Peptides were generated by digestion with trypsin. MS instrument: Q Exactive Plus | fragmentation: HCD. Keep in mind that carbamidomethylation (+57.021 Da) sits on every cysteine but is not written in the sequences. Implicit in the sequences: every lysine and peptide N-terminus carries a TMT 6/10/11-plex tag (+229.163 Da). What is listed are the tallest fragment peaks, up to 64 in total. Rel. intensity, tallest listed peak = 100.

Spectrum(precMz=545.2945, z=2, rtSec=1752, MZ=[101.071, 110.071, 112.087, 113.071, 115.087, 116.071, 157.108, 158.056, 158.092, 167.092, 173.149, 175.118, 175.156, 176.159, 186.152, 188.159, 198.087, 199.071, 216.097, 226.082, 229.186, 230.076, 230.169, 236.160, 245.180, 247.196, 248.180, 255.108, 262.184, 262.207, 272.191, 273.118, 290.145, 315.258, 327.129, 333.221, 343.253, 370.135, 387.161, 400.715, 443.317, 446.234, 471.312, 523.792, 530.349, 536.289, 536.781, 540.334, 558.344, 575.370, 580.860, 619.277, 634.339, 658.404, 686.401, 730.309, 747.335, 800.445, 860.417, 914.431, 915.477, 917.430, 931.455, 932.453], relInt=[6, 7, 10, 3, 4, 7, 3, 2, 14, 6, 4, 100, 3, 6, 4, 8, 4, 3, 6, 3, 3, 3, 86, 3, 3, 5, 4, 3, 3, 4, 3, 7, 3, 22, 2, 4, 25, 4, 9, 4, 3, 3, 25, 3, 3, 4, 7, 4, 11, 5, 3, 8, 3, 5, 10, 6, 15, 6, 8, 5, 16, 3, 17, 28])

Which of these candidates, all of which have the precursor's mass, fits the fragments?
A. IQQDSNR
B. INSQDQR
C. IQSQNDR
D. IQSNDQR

C, namely IQSQNDR.

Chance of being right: 99%
Interpreted peaks:
* 101.07 = imm(Q)
* 112.09 = imm(R-NH3)
* 157.11 = y(1)-H2O
* 158.09 = y(1)-NH3
* 175.12 = y(1)
* 198.09 = internal QS-H2O
* 216.10 = internal QS
* 230.08 = internal ND
* 230.17 = cleaved tag
* 273.12 = y(2)-NH3
* 290.15 = y(2)
* 315.26 = a(1)
* 343.25 = b(1)
* 387.16 = y(3)-NH3
* 443.32 = a(2)
* 471.31 = b(2)
* 530.35 = a(3)
* 536.29 = precursor-H2O 2+
* 536.78 = precursor-NH3 2+
* 540.33 = b(3)-H2O
* 558.34 = b(3)
* 619.28 = y(5)
* 658.40 = a(4)
* 686.40 = b(4)
* 730.31 = y(6)-NH3
* 747.34 = y(6)
* 800.45 = b(5)
* 915.48 = b(6)